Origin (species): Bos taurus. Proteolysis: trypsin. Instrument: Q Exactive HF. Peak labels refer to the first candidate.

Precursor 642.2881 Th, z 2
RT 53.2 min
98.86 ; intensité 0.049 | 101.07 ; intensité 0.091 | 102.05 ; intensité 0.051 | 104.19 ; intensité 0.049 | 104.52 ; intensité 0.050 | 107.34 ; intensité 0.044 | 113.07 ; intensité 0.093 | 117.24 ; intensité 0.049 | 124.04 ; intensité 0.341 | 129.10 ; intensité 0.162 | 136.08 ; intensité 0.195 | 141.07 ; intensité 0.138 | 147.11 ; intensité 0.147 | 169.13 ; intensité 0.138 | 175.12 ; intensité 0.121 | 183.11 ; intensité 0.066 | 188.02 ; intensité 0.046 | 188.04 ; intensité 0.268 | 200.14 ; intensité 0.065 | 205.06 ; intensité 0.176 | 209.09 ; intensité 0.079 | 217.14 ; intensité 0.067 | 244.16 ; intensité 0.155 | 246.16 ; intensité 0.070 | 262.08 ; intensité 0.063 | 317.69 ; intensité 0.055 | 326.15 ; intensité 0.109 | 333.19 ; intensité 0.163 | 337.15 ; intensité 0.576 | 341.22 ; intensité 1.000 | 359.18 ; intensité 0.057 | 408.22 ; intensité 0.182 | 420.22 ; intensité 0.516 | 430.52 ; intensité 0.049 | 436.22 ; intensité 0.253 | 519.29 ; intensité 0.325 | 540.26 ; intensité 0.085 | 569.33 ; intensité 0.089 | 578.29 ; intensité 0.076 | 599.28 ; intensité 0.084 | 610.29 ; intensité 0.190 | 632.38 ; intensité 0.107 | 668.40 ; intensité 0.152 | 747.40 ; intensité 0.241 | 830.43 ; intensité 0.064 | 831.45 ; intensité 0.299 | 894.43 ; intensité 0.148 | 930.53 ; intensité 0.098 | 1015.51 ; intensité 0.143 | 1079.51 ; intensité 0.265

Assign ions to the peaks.
- 175.12: y1
- 246.16: y2
- 333.19: y3
- 420.22: y4
- 519.29: y5
- 632.38: y6
- 747.40: y7
- 894.43: y8
- 1079.51: y11
- 540.26: y11++
- 205.06: b2
- 262.08: b3
- 1015.51: y11-CH4SO
- 141.07: b2-CH4SO
- 326.15: b5-CH4SO
- 610.29: precursor-CH4SO++

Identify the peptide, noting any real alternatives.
{"GM(ox)GGAM(ox)DLVSSAR": 0.99}
Probable second peptide in the scan: EPQVYVLDPPK/2 at m/z 642.84, with y1 147.11, y2 244.16, y3 341.22, y5 569.33, y6 668.40, y8 930.53